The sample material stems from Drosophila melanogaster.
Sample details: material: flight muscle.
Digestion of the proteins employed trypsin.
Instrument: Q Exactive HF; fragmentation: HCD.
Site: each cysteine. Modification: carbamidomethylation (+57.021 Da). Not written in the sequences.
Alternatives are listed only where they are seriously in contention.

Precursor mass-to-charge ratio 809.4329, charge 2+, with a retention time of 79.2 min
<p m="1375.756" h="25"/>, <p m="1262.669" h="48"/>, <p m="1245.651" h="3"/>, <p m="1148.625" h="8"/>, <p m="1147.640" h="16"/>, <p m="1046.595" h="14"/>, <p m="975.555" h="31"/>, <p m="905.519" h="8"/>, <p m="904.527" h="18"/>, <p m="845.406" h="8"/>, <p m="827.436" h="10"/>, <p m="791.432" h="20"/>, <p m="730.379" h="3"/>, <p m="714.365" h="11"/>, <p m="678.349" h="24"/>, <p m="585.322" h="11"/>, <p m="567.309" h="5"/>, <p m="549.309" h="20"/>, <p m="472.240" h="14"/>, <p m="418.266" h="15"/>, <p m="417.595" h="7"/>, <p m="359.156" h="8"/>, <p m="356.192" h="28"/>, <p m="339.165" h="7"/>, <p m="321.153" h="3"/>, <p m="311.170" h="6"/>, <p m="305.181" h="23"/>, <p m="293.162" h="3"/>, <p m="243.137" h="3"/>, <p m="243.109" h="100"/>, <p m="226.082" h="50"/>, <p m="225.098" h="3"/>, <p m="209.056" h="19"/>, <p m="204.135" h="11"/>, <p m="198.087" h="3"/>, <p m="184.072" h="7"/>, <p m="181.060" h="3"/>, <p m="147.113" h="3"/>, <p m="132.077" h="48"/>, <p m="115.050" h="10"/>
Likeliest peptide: NQIDTAALIEMLTGK
Conf.: 0.99
Mods: none; Molecular formula: C69H120N18O24S; Intensity explained: 72%; Backbone bonds with an ion: 13 of 14; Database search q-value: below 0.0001; Stretches of unproven order: N1-Q2
Peak assignments: 147.11 -> y1; 204.14 -> y2; 225.10 -> b2-H2O; 226.08 -> b2-NH3; 243.11 -> b2; 305.18 -> y3; 339.17 -> b3-NH3; 356.19 -> b3; 359.16 -> internal DTAA; 418.27 -> y4; 549.31 -> y5; 678.35 -> y6; 791.43 -> y7; 827.44 -> b8; 904.53 -> y8; 975.56 -> y9; 1046.60 -> y10; 1147.64 -> y11; 1245.65 -> y12-NH3; 1262.67 -> y12; 1375.76 -> y13